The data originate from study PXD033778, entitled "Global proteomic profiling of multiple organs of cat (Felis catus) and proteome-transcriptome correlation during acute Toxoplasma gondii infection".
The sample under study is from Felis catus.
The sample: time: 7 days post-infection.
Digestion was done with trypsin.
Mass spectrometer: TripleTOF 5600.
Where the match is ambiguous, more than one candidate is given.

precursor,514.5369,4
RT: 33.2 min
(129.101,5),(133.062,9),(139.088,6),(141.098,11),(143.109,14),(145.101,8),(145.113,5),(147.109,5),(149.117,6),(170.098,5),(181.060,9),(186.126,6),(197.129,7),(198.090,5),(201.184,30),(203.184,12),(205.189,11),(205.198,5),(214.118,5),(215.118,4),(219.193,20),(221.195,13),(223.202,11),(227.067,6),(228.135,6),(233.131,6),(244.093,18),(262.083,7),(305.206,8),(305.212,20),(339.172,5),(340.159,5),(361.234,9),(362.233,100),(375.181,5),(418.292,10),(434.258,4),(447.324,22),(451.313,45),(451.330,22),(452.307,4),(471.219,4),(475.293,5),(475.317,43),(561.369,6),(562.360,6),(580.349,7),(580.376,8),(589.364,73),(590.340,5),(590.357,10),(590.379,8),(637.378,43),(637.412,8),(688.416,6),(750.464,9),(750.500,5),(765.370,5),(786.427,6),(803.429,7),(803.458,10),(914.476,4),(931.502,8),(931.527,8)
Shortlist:
1. (itraq8)-GLNVDQLNM(ox)LGEK(itraq8) - very high
Modifications: an iTRAQ 8-plex tag on the N-terminus, oxidation on M9 and an iTRAQ 8-plex tag on K13
Monoisotopic mass: 2054.1291 Da
Precursor error: -5.2 ppm
Intensity explained: 55%
From protein: Signal transducer and activator of transcription (STAT1, A0ABI7ZKF4)
Protein positions: 648-660
Protein's organism: Felis catus
Stretches of unproven order: V4-D5, L7-M9
Peak assignments: 362.233 b1 | 589.364 b3 | 451.313 y1 | 475.317 b2 | 637.378 y3 | 447.324 a2 | 305.212 whole tag | 244.093 int(DQ) | 803.458 b5 | 750.464 y4 | 931.527 b6 | 580.349 y2 | 262.083 int(NM(ox)) | 561.369 a3 | 786.427 b5-NH3 | 562.360 y2-H2O | 228.135 int(LN) | 214.118 int(NV) | 914.476 b6-NH3 | 471.219 int(DQLN)